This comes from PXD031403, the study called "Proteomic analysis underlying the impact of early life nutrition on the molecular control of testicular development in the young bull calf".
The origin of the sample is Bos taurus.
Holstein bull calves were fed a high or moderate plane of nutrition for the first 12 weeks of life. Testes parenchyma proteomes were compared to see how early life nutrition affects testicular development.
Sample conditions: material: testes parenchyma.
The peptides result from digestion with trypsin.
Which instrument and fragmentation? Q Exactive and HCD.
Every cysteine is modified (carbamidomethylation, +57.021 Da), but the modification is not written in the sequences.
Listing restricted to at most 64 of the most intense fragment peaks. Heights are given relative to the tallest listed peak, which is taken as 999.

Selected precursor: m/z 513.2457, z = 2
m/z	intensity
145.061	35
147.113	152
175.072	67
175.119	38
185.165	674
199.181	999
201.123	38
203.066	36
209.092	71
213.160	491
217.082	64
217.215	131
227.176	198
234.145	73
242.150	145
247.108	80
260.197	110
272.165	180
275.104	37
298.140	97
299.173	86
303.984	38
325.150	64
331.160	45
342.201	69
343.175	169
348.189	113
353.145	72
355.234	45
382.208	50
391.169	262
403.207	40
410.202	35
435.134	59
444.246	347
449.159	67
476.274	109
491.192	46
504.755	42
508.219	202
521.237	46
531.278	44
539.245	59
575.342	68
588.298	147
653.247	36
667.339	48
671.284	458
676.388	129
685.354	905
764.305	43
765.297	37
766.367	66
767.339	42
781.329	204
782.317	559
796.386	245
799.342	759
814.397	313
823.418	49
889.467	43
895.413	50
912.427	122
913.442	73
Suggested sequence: DSM(ox)TVSELK
Probability correct: 0.90
Mods: oxidation on M3
Theoretical neutral mass: 1024.4747 Da
Intensity explained: 7%
Bonds covered: 6 of 8
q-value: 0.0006
Precursor neutral mass: 1024.477 Da
What each peak is:
147.113 y1
175.072 a2
203.066 b2
260.197 y2
403.207 y7-H2O++
476.274 y4
575.342 y5
676.388 y6
823.418 y7
Looks chimeric with: LIQYCNSK (2+), giving b2 227.176, y2 234.145, y3 348.189, b3 355.234, y4 508.219, y5 671.284, y6 799.342, y7 912.427